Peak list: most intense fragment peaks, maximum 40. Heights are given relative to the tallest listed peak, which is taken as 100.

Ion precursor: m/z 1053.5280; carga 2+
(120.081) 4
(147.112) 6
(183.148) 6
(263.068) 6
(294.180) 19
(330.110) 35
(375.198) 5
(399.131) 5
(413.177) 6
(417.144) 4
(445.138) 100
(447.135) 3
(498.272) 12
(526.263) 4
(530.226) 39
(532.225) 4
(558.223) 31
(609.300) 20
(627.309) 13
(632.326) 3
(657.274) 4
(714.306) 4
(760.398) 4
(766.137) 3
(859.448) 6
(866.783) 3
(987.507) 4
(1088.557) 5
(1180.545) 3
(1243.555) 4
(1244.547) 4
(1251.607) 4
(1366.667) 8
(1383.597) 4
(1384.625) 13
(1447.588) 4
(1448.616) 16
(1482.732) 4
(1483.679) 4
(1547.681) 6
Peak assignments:
- 147.112: y1
- 375.198: y3
- 632.326: y6
- 760.398: y7
- 859.448: y8
- 987.507: y9
- 1088.557: y10
- 1251.607: y11
- 1366.667: y12
- 413.177: b4
- 526.263: b5
- 627.309: b6
- 609.300: b6-H2O
- 120.081: imm. F
Best candidate: (-17.03)-QFGPLTIDYTQVQASVNNK 99%
Mods: cyclisation to pyroglutamate on the N-terminus | Theoretical neutral mass: 2105.0429 Da | Error: -0.7 ppm | Bond coverage: 12 of 18 | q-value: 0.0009 | From protein: Dynein heavy chain, cytoplasmic (dhcA, P34036) | Protein positions: 1168-1186 | Species: Dictyostelium discoideum

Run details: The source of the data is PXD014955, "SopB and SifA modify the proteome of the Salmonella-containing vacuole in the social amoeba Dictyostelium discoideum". Organisms in this study: Dictyostelium discoideum and Salmonella enterica subsp. enterica serovar Typhimurium str. 14028S. Experimental condition: fraction: gel slice 2. The protease used was trypsin. Tandem mass spectra were obtained on Q Exactive by means of HCD fragmentation.